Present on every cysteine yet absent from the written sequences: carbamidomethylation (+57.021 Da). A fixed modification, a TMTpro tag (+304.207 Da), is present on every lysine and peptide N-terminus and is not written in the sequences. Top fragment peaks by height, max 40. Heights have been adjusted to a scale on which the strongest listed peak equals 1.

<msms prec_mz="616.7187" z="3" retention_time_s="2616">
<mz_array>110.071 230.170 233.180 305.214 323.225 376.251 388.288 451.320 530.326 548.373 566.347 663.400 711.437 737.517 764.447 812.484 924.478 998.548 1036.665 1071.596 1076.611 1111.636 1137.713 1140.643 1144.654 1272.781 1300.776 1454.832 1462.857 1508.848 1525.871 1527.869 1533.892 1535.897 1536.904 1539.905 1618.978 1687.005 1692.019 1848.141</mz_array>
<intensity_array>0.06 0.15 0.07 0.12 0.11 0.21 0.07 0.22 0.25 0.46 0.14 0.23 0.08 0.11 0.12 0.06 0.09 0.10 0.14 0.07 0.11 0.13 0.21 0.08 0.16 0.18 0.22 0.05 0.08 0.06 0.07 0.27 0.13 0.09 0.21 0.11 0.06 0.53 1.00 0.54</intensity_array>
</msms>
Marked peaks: 451.320 = y1 +K, 548.373 = y2 +P, 711.437 = y3 +Y, 812.484 = y4 +T, 998.548 = y6 +GE, 1111.636 = y7 +L, 737.517 = b1 +K, 1036.665 = b4 +LGE, 1137.713 = b5 +T, 1300.776 = b6 +Y, 1272.781 = a6, 1848.141 = prec, 305.214 = whole tag
Putative peptide: KLGETYPK
ID confidence: near certain, 99%
Mods: only the fixed ones
Formula: C67[13C]21H145N13[15N]6O22
Calculated mass: 1847.1338 Da
Error: +0.2 ppm
Intensity explained: 36%
Bond coverage: 6 of 7
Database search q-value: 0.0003
Protein: Aminopeptidase B (Rnpep, O09175)
Species: Rattus norvegicus
Precursor neutral mass: 1847.134 Da

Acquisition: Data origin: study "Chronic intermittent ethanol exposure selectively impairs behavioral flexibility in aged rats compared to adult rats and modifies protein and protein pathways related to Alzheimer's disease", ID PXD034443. The sample material stems from Rattus norvegicus. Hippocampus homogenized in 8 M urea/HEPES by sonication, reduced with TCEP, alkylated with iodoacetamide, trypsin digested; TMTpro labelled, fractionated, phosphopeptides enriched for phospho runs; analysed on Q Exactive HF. Conditions of this sample: material: hippocampus; time: young adult (8 weeks old at start); tmt mix: ethanol gavage and water gavage rats; fraction: 15. Digested with trypsin. Acquisition was done on Q Exactive HF.